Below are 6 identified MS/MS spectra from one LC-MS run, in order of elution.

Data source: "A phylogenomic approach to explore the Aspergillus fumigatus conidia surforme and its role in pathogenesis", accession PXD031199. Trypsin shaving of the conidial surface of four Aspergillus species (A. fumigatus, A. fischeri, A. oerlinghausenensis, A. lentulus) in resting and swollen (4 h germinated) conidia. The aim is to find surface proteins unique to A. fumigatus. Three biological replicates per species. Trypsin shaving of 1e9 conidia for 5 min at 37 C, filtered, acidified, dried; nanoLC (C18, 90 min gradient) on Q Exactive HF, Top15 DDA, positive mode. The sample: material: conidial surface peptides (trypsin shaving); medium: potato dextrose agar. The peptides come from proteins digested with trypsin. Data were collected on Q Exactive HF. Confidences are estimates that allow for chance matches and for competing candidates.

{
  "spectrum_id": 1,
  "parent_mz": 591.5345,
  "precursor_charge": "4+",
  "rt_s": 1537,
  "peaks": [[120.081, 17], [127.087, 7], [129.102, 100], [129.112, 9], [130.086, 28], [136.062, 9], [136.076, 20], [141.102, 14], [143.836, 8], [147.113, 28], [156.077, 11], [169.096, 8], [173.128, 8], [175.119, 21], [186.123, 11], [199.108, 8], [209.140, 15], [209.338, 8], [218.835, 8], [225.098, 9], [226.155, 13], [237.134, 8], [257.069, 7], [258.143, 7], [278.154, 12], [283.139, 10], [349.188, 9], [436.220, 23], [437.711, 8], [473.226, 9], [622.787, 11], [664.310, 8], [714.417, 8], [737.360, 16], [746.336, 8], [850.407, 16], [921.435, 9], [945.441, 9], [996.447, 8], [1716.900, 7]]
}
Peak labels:
- y1, 147.11
- y2, 278.15
- y3, 349.19
- y4, 436.22
- y8, 850.41
- y9, 921.44
- b2, 226.16
- b7, 737.36
- b8^2+, 437.71
- b9, 945.44
- b9^2+, 473.23
- b13^2+, 622.79
- y1-18, 129.10
- y1-17, 130.09
- y21-17^2+, 996.45
- b3-18^2+, 169.10
- b14-18^2+, 664.31
- internal VSA, 258.14
- internal PAN, 283.14
Hits: {"KPESHASHAAGGNTPANSNVSAMK": "good, 90%"}
Backbone bonds with an ion: 11 of 23

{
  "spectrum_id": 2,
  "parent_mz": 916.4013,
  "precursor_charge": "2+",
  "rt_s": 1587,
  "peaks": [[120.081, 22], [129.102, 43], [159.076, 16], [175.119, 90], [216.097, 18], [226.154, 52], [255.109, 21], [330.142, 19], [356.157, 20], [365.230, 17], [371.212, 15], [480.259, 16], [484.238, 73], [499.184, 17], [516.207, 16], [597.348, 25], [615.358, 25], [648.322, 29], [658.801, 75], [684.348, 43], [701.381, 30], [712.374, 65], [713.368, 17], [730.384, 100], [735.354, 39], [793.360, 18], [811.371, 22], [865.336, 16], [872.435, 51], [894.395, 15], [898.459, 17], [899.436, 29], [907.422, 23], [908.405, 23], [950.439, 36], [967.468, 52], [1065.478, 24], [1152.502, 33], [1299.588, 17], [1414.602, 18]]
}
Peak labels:
- y1, 175.12
- y9, 967.47
- y9^2+, 484.24
- y12^2+, 658.80
- b2, 159.08
- b4, 330.14
- b6, 516.21
- b9, 865.34
- y3-17, 371.21
- y6-17, 648.32
- y7-17, 735.35
- y9-17, 950.44
- y10-17, 1065.48
- y11-17, 1152.50
- y13-17, 1414.60
- b3-18, 255.11
- internal SQ, 216.10
- imm F, 120.08
Hits: {"TGNGADFSDSQSGGYGRR": "good, 90%"}
Backbone bonds with an ion: 5 of 17

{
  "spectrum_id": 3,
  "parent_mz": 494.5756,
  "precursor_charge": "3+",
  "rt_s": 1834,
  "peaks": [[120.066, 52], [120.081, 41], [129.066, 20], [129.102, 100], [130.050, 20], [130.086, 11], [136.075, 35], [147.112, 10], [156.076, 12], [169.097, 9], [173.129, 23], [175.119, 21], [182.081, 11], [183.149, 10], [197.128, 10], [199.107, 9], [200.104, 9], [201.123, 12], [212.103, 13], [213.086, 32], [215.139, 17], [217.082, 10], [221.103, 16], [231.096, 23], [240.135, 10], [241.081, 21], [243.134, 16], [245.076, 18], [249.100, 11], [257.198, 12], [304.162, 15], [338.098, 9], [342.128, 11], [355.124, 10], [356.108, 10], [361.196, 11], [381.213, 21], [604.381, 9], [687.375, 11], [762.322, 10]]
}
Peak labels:
- y1, 120.07
- b2, 257.20
- b2^2+, 129.10
- b5, 604.38
- y2-18, 231.10
- imm F, 120.08
Hits: {"KKFTVGAQEDEET": "good, 90%"}
Backbone bonds with an ion: 3 of 12

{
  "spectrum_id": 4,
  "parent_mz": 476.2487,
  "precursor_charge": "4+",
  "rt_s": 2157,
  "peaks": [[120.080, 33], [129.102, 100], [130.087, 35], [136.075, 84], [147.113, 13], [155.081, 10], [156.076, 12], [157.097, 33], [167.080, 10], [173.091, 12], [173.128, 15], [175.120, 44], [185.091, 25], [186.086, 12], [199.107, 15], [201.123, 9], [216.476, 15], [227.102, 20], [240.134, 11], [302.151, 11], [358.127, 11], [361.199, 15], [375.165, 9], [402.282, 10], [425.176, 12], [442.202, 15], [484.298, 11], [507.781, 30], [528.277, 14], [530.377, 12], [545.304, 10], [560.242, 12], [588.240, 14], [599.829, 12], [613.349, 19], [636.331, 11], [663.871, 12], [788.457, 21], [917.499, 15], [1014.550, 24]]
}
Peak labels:
- y1, 175.12
- y3, 402.28
- y4, 530.38
- y6, 788.46
- y7, 917.50
- y8, 1014.55
- y8^2+, 507.78
- y10^2+, 599.83
- b3, 186.09
- b6, 442.20
- b6-17, 425.18
- b7-17, 588.24
- imm Y, 136.08
Hits: {"GGAANAYVPSPEEEKKVR": "firm, 99%"}
Backbone bonds with an ion: 9 of 17

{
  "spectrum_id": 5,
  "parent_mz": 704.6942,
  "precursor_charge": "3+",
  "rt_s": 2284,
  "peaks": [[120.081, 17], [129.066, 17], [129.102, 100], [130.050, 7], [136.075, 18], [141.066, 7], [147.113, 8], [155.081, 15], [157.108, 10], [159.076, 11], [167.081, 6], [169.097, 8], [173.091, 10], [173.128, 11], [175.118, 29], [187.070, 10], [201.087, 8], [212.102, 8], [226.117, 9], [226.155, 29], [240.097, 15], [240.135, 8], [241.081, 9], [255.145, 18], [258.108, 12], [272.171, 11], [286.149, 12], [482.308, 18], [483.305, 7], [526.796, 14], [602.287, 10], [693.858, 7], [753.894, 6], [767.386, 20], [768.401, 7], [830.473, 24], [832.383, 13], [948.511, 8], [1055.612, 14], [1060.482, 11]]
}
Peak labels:
- y1, 175.12
- y2, 272.17
- y4, 482.31
- y9^2+, 526.80
- b6, 602.29
- b8, 832.38
- b10, 1060.48
- y1-18, 157.11
- y2-17, 255.15
Hits: {"RTGATDTEVESPTREPLPR": "good, 90%"}
Backbone bonds with an ion: 6 of 18

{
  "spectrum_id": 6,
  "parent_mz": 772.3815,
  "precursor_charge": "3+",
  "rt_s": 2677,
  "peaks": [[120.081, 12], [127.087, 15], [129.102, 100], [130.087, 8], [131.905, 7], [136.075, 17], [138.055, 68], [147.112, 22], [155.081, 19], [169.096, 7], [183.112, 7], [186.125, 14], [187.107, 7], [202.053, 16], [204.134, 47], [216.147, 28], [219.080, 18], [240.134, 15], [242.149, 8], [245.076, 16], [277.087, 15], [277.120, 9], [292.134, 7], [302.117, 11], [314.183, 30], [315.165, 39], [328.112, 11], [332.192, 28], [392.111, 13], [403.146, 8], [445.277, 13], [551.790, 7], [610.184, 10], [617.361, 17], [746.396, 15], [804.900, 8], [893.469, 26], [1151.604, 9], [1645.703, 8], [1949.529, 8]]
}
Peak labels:
- y1, 147.11
- y2, 204.13
- y3, 332.19
- y4, 445.28
- y6, 617.36
- y7, 746.40
- y8, 893.47
- b2, 219.08
- b5, 610.18
- y1-18, 129.10
- y1-17, 130.09
- y2-18, 186.13
- y2-17, 187.11
- y3-18, 314.18
- y3-17, 315.17
- b2-64, 155.08
- b3-64, 302.12
- internal M[+15.9949]ED, 392.11
- imm F, 120.08
Hits: {"AM[+15.9949]M[+15.9949]EDLKGEKEKFETAIQGK": "good, 90%"}
Backbone bonds with an ion: 9 of 19